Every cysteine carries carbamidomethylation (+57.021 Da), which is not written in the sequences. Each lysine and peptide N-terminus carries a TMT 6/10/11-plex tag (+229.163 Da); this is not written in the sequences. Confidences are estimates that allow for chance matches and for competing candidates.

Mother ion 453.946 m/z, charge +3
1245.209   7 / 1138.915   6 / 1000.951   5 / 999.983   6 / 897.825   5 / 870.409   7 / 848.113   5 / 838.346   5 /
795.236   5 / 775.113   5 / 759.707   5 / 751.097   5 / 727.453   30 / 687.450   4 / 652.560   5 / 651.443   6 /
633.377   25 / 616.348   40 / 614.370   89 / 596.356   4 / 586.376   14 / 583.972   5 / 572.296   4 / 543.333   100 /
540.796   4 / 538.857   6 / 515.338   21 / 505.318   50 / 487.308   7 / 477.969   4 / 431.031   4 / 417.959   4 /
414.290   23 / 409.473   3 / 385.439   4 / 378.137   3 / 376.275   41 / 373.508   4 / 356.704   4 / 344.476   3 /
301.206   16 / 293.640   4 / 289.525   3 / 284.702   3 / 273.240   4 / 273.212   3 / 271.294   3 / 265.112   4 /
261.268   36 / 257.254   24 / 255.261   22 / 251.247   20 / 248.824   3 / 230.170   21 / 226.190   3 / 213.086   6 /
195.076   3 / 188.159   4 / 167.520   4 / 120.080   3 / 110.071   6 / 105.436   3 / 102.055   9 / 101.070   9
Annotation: 376.275 (y1 +K), 505.318 (y2 +E), 633.377 (y3 +Q), 301.206 (b1 +A), 414.290 (b2 +L), 543.333 (b3 +E), 614.370 (b4 +A), 727.453 (b5 +L), 487.308 (y2-H2O), 616.348 (y3-NH3), 596.356 (b4-H2O), 273.212 (a1), 515.338 (a3), 586.376 (a4), 101.070 (imm. Q), 102.055 (imm. E), 230.170 (whole tag)
Proposed peptide: ALEALQEK (99%)
Modified residues: only the fixed ones
Elemental formula: C55[13C]8H108N12[15N]2O18
Monoisotopic mass: 1358.8175 Da
Observed mass: 1358.816 Da
Order not shown by the fragments: none

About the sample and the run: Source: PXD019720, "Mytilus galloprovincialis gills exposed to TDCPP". The sample comes from Mytilus galloprovincialis. Experimental condition: run type: fraction series; material: gills; mixed conditions: control, solvent control (acetone) and TDCPP 10 µg/L at 7 and 28 days; extract: high pH reversed-phase peptide fraction; fraction: fraction 4. The proteins were cleaved with trypsin. Acquisition instrument: LTQ Orbitrap Elite.